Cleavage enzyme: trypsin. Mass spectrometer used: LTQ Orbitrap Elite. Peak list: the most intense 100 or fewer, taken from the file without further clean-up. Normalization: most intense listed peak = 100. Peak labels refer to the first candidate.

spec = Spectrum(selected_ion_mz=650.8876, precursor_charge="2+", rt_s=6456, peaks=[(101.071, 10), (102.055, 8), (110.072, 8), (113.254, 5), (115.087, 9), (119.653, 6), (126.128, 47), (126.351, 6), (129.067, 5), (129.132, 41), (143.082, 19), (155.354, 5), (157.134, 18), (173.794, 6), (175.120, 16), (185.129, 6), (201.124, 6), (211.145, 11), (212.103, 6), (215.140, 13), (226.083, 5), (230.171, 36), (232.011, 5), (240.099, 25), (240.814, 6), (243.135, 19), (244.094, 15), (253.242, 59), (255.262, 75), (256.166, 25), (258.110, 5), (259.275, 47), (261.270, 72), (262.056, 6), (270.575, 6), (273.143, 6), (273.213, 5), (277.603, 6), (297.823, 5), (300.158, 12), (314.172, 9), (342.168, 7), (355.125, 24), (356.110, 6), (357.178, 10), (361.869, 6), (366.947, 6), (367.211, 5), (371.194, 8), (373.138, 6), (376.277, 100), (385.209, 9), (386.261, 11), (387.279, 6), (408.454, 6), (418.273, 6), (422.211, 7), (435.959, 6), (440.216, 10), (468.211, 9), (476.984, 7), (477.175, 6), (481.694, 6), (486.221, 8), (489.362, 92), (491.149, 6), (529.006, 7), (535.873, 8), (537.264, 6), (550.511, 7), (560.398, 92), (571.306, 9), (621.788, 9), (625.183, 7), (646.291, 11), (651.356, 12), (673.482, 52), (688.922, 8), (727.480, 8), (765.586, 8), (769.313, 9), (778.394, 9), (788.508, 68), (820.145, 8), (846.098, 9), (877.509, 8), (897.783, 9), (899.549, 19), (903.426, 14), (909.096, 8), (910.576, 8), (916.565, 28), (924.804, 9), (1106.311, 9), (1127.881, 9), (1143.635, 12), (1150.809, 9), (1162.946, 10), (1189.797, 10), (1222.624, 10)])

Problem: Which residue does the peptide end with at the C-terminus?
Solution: K, lysine.

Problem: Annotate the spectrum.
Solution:
- 376.28: y1 +K[TMT6plex]
- 489.36: y2 +I
- 560.40: y3 +A
- 673.48: y4 +L
- 788.51: y5 +D
- 916.57: y6 +Q
- 143.08: b2 +AA
- 256.17: b3 +L
- 385.21: b4 +E
- 899.55: y6-NH3
- 115.09: a2
- 300.16: internal DLA
- 314.17: internal ALE
- 355.13: internal EQD-H2O
- 357.18: internal QDL
- 371.19: internal LEQ
- 373.14: internal EQD
- 486.22: internal LEQD
- 101.07: immonium Q
- 102.06: immonium E
- 230.17: intact tag
- 126.13: reporter ion
- 129.13: reporter ion

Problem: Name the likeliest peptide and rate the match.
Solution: AALEQDLAIK[TMT6plex]
Assignment confidence: almost certain

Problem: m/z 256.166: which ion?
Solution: The peak at m/z 256.166 is the ion b3, which here means the first 3 residues (AAL), charge 1+.